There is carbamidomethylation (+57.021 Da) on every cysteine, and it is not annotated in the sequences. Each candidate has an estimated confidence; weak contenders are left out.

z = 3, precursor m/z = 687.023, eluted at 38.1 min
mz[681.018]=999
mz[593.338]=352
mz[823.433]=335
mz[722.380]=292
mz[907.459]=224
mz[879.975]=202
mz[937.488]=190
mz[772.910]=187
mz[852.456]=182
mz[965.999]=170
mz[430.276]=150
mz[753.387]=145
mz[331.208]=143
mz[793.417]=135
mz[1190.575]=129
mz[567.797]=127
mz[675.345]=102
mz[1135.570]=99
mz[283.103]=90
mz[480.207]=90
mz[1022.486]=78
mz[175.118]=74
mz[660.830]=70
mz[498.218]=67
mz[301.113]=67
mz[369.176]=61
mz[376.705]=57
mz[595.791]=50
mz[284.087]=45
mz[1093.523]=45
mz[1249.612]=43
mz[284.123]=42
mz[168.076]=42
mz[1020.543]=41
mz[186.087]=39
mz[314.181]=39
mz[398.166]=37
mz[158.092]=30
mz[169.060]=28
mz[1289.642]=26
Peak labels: 175.118 y1; 331.208 y3; 430.276 y4; 593.338 y5; 722.380 y6; 793.417 y7; 907.459 y8; 1022.486 y9; 1093.523 y10; 1190.575 y11; 595.791 y11++; 1289.642 y12; 772.910 y14++; 823.433 y15++; 879.975 y16++; 937.488 y17++; 965.999 y18++; 186.087 b2; 301.113 b3; 314.181 y3-NH3; 168.076 b2-H2O; 169.060 b2-NH3; 283.103 b3-H2O; 284.087 b3-NH3; 498.218 b5-NH3; 753.387 b7-NH3; 376.705 b7-H2O++; 852.456 b8-NH3; 1020.543 b10-NH3; 1135.570 b11-NH3; 567.797 b11-H2O++; 1249.612 b12-NH3; 660.830 b13-NH3++; 158.092 a2; 681.018 precursor-H2O+++; 284.123 int(PAD); 398.166 int(PADN)
Likeliest peptide: QGDLTVRVPADNAEYVGVR (confidence 99%)
Modifications: none | Monoisotopic mass: 2058.0494 Da | Protein: RNA polymerase-binding transcription factor CarD (carD, A0R561) | Species: Mycolicibacterium smegmatis | Cleavage: one end was not made by the enzyme

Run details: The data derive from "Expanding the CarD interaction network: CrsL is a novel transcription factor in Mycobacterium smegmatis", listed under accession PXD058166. Material from Mycolicibacterium smegmatis was analysed. Sample details: material: cells; genotype: CarD-FLAG; treatment: anhydrotetracycline induction; dose: 1 ng/mL anhydrotetracycline; time: exponential phase (6 h); medium: Middlebrook 7H9 with 0.2% glycerol and 0.05% Tween 80; extract: anti-FLAG immunoprecipitation eluate. Digested with trypsin. The instrument in this experiment was Orbitrap Fusion Lumos; ions were fragmented by HCD.